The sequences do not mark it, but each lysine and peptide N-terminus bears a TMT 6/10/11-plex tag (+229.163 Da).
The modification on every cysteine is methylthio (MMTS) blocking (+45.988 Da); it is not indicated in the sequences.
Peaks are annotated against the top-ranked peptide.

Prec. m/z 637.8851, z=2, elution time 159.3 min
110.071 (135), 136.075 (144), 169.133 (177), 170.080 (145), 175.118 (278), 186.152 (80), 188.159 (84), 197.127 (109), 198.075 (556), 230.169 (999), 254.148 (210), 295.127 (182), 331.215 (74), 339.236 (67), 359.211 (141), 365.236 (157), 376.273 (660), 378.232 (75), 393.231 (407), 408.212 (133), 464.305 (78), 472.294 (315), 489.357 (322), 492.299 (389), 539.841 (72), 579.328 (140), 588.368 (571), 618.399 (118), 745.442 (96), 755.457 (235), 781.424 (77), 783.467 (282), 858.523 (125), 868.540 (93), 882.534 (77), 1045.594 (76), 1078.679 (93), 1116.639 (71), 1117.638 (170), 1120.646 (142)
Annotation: 175.118 y1 +R | 783.467 y7 | 882.534 y8 +V | 393.231 b1 +Y | 492.299 b2 +V | 745.442 b5 +PVG | 858.523 b6 +L | 365.236 a1 | 464.305 a2 | 254.148 int PVG | 136.075 imm(Y) | 230.169 tag ion
Best match: YVPVGLLER
Assignment confidence: 0.99
Formula: C57[13C]4H100N13[15N]O15 | Error: -3.2 ppm | Bonds covered: 5 of 8 | Stretches of unproven order: P3-G5, L7-E8

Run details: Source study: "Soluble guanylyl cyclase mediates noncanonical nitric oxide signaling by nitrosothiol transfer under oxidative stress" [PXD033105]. The study covers Mus musculus and Rattus norvegicus. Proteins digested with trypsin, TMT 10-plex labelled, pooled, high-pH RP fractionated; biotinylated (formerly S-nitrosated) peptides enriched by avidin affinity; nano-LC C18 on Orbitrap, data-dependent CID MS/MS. Digestion of the proteins employed trypsin. The instrument was Q Exactive HF.